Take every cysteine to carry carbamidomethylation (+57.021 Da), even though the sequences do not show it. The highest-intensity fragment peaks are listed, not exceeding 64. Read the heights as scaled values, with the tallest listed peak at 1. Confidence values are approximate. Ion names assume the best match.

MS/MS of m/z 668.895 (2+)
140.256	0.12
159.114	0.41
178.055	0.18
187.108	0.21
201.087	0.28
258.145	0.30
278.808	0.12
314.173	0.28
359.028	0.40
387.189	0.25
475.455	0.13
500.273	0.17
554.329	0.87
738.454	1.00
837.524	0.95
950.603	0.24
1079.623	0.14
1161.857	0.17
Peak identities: 554.329 is y6, 738.454 is y8, 837.524 is y9, 950.603 is y10, 187.108 is b2, 258.145 is b3, 387.189 is b4, 500.273 is b5, 159.114 is a2, 201.087 is internal AE, 314.173 is internal AEL
Match: SVAELVALPGVGPK
Conf.: 90%
Chemical formula: C61H105N15O18; Calculated mass: 1335.7762 Da; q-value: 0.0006; From protein: Endonuclease III-like protein 1 (NTHL1, P78549); Position in protein: 199-212; Species: Homo sapiens; Specificity: one end was not made by the enzyme; Order taken from the database: S1-V2, A7-L8, P9-K14

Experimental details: Taxon: Homo sapiens. Conditions of this sample: strain: HEK293T; material: cell lysate immunoprecipitate; genotype: overexpression of tagged ZMYND8, ubiquitin and SPOP. Enzyme used for proteolysis: trypsin. The instrument in this experiment was LTQ Orbitrap Elite. These are deconvoluted peaks, so an ion of higher charge, the precursor included, can appear at its 1+ m/z.